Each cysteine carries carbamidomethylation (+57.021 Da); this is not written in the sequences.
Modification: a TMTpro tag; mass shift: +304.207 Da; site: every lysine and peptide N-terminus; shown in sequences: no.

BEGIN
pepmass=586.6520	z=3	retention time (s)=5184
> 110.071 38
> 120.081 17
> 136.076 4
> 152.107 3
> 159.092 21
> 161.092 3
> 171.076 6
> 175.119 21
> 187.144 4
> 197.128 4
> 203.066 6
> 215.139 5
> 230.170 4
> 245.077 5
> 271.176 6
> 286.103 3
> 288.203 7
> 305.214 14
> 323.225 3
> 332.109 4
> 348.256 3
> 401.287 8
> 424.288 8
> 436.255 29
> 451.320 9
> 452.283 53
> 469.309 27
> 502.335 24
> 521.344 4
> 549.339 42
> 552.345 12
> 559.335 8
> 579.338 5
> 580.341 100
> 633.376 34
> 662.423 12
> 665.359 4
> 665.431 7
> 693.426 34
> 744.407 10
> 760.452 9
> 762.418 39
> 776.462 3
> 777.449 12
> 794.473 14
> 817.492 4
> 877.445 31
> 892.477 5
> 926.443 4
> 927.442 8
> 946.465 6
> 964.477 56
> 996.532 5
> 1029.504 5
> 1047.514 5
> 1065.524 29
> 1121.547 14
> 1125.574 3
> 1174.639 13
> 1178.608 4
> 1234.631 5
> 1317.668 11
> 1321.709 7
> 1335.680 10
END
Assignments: 175.119 y_1, 288.203 y_2, 401.287 y_3, 502.335 y_4, 633.376 y_5, 762.418 y_6, 877.445 y_7, 964.477 y_8, 1065.524 y_9, 1178.608 y_10, 452.283 b_1, 580.341 b_2, 693.426 b_3, 794.473 b_4, 996.532 b_6, 1125.574 b_7, 271.176 y_2-NH3, 744.407 y_6-H2O, 946.465 y_8-H2O, 1047.514 y_9-H2O, 776.462 b_4-H2O, 777.449 b_4-NH3, 424.288 a_1, 552.345 a_2, 665.431 a_3, 187.144 int LT-CO, 197.128 int LT-H2O, 203.066 int SD, 215.139 int LT, 245.077 int DE, 332.109 int SDE, 120.081 immonium F, 305.214 tag ion
Best hit: FQLTSDEMTLLR - 0.99
PTMs: only the fixed ones; Chemical formula: C71[13C]7H129N17[15N]2O24S; Theoretical neutral mass: 1756.9354 Da; Precursor mass error: -0.7 ppm; Explained intensity: 65%; Backbone bonds with an ion: 11 of 11; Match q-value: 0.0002; Protein: Conserved oligomeric Golgi complex subunit 6 (Cog6, Q68FP9); Order not shown by the fragments: none

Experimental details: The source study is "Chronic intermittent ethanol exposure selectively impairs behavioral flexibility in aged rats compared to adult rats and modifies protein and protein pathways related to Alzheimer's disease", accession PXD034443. The sample material stems from Rattus norvegicus. Recorded for this sample: material: hippocampus; time: aged (70 weeks old at start); tmt mix: ethanol gavage and water gavage rats; fraction: 6. Digestion enzyme: trypsin. Which instrument? Q Exactive HF.